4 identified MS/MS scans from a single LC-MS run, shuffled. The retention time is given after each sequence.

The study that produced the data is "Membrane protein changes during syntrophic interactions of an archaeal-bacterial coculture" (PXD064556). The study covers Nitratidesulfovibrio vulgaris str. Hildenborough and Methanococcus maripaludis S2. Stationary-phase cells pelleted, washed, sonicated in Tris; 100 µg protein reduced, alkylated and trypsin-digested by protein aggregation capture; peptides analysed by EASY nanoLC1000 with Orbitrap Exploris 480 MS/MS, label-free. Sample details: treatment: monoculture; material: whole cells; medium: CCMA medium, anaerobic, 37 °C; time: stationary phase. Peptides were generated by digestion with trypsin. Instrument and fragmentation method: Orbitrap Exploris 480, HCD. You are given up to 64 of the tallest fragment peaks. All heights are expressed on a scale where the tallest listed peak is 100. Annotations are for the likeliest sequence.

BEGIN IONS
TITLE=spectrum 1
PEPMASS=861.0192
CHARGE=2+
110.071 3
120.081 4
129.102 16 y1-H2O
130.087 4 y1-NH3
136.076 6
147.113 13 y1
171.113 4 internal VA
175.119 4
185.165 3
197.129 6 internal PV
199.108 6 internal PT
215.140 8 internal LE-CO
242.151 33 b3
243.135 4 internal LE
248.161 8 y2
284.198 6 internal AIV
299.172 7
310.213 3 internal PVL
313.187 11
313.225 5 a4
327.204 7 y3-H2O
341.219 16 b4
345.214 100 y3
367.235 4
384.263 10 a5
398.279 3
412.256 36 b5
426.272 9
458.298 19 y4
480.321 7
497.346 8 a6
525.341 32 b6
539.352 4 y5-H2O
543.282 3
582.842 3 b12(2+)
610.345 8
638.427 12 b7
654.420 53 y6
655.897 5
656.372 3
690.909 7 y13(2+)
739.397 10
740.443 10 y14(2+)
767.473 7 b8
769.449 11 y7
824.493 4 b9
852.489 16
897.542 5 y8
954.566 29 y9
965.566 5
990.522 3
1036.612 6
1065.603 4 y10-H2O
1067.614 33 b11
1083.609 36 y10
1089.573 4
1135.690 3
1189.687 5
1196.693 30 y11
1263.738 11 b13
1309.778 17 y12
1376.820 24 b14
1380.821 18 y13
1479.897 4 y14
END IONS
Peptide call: GAIVALLEGKDPVLPTK
Estimated confidence: 99%
tR = 34.3 min

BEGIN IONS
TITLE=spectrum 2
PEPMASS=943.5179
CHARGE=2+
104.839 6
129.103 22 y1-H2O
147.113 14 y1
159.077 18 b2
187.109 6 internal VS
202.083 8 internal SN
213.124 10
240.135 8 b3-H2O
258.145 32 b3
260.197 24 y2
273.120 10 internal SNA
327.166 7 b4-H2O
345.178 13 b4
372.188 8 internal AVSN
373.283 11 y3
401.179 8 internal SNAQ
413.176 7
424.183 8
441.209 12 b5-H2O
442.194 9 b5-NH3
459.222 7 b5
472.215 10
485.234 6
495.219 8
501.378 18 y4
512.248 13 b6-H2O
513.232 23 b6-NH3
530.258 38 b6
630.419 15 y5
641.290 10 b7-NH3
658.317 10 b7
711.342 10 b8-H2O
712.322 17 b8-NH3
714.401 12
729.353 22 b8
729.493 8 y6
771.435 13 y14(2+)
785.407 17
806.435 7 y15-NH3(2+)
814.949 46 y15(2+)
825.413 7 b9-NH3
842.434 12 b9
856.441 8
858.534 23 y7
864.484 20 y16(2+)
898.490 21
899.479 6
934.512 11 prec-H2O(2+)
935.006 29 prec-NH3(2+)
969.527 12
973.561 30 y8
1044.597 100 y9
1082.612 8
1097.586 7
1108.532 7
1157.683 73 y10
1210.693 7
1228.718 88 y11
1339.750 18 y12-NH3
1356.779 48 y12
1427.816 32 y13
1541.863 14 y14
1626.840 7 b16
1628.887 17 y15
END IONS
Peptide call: SAVSNAQAIADEVEKILK
Estimated confidence: 99%
tR = 53.2 min

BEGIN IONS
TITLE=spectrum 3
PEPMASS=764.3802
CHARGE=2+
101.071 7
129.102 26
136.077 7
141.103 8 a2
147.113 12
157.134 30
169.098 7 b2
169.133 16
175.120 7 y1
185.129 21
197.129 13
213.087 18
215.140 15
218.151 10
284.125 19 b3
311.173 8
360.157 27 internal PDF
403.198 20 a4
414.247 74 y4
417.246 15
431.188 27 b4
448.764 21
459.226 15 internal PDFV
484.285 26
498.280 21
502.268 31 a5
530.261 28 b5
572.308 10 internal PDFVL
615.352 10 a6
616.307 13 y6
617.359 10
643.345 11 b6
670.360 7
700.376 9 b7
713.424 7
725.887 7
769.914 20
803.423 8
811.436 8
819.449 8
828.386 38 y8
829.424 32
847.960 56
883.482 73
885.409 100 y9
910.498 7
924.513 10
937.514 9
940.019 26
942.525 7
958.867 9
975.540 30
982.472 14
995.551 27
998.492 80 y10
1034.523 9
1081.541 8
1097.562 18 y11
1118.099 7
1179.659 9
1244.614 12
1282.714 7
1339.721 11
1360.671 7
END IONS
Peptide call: APDFVLGPDSDPAAR
Estimated confidence: 99%
tR = 28.6 min

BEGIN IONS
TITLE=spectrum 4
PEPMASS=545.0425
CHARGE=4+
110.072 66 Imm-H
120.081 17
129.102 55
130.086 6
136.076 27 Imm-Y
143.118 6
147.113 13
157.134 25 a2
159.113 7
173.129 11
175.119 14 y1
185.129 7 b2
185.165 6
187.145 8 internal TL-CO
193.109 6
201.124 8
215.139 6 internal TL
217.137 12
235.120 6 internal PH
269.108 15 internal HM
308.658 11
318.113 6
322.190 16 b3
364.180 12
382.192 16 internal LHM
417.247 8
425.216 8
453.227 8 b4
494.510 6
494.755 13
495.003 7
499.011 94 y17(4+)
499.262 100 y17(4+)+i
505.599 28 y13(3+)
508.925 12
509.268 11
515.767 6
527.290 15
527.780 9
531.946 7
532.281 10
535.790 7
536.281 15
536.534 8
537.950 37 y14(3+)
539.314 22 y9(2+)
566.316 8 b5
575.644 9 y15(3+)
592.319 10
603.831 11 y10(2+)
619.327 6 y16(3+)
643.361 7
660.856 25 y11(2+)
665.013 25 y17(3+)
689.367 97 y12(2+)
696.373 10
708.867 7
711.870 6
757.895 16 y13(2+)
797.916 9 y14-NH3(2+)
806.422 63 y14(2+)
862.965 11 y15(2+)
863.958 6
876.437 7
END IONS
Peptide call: ALHMIPHGNEGYLAQTLRR
Estimated confidence: 99%
tR = 22.7 min